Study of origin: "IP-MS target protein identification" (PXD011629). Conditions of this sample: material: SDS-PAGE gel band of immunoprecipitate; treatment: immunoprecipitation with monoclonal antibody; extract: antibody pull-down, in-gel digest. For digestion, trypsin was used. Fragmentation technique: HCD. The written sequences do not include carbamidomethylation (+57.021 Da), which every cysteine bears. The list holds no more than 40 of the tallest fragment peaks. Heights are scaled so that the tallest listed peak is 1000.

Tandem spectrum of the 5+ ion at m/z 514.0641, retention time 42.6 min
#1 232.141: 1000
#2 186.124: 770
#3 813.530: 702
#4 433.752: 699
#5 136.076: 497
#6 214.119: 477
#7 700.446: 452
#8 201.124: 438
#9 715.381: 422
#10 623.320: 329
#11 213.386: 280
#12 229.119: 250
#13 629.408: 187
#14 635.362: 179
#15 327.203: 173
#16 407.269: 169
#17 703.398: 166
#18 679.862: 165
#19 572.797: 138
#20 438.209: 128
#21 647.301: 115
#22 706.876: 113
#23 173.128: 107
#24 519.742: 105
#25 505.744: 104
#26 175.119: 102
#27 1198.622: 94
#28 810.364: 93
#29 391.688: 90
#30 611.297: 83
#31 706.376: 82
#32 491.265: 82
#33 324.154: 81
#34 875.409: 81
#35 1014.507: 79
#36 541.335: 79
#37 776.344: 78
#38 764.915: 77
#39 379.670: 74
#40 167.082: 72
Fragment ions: y2 (232.141), y7^2+ (433.752), Imm-Y (136.076), a2 (201.124), y12^2+ (715.381), y10^2+ (623.320), b2 (229.119), y11^2+ (679.862), y9^2+ (572.797), b7^2+ (438.209), y12-18^2+ iso1 (706.876), b8^2+ (519.742), y1 (175.119), y12-18^2+ (706.376), y8^2+ (491.265), b7 (875.409), y13^2+ (764.915)
Interpretation: VEVRPM[+15.9949]M[+15.9949]YVALTYDHRLIDGR
Posterior probability: 0.99
PTMs: oxidation on M6 and oxidation on M7; Chemical formula: C112H180N32O33S2; Theoretical neutral mass: 2565.2832 Da; Precursor error: +0.4 ppm; Share of listed intensity explained: 50%